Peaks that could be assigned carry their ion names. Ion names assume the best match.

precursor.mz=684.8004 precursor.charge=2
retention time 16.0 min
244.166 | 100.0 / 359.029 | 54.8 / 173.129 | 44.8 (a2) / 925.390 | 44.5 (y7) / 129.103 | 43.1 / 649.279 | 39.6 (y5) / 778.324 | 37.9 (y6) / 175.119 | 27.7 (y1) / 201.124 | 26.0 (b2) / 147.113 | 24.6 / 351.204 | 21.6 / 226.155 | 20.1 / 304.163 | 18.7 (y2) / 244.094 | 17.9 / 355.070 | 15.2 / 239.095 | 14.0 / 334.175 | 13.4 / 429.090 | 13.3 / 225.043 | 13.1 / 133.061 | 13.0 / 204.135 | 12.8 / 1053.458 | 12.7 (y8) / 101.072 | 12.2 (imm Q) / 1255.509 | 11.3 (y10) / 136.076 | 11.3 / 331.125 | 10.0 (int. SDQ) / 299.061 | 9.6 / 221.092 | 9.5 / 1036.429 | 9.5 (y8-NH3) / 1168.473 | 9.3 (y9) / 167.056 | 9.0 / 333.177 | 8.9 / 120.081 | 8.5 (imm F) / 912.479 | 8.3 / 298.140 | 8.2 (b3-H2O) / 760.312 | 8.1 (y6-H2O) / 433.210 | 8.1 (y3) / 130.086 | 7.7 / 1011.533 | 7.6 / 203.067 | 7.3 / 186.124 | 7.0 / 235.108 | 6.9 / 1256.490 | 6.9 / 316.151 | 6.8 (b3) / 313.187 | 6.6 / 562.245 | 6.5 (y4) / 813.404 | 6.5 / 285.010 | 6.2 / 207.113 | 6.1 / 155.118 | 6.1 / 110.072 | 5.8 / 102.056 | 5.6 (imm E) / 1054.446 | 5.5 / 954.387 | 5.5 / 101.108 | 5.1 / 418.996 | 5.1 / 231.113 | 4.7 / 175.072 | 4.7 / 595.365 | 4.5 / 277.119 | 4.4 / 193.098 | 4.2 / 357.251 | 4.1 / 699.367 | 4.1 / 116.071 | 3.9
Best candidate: LSDQFESEEER
Conf.: confident, 99%
Modifications: none | Elemental formula: C56H85N15O25 | Error: +1.6 ppm | Intensity explained: 38% | Bond coverage: 10 of 10 | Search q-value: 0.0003 | Protein: GmrSD restriction endonucleases N-terminal domain-containing protein (NITMOv2_1306, A0A0K2GA33) | Location: 309-319 | Organism: Nitrospira moscoviensis | Observed mass: 1367.586 Da

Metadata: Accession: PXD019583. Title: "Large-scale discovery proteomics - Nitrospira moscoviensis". The sample under study is from Nitrospira moscoviensis. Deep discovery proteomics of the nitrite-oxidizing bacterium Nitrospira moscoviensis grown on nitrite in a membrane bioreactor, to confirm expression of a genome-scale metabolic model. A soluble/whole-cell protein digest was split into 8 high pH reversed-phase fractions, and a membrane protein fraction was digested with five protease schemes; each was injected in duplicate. Digested with trypsin. Instrument | Q Exactive.